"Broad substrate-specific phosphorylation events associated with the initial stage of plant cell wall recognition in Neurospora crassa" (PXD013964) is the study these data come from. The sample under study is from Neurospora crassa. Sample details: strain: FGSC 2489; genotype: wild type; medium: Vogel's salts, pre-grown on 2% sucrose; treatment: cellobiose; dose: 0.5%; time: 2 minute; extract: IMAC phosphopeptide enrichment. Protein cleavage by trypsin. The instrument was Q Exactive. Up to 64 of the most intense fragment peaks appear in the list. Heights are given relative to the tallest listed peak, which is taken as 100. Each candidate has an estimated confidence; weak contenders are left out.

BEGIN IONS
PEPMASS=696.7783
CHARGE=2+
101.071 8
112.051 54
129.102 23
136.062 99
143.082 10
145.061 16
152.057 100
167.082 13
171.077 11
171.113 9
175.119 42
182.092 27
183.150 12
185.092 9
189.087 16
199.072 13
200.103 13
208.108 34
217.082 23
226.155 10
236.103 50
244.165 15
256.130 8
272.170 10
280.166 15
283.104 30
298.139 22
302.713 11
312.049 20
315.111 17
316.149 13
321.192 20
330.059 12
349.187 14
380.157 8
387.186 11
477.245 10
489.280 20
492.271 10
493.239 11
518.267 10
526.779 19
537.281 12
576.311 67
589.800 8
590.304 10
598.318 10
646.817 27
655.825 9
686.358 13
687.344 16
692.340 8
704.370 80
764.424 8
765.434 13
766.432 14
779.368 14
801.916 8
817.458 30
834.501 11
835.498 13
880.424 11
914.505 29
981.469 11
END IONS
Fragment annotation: 175.119 (y1) | 489.280 (y4) | 576.311 (y5) | 704.370 (y6) | 817.458 (y7) | 914.505 (y8) | 145.061 (b2) | 686.358 (y6-H2O) | 687.344 (y6-NH3) | 492.271 (y9-H3PO4^2) | 101.071 (immonium Q)
Peptide: SGS[Phospho]S[Phospho]PIQSSNLR
Certainty: fairly high
Runners-up: S[Phospho]GSS[Phospho]PIQSSNLR [very low]
The peaks do not settle the modification site.
Modifications: phosphorylation on S3 and phosphorylation on S4; Elemental formula: C49H87N17O26P2; Theoretical neutral mass: 1391.5483 Da; Precursor error: -4.5 ppm; Share of listed intensity explained: 25%; Bond coverage: 7 of 11; Source protein: Stress activated MAP kinase interacting protein Sin1 (NCU00324, Q7RZP0); Residues: 150-161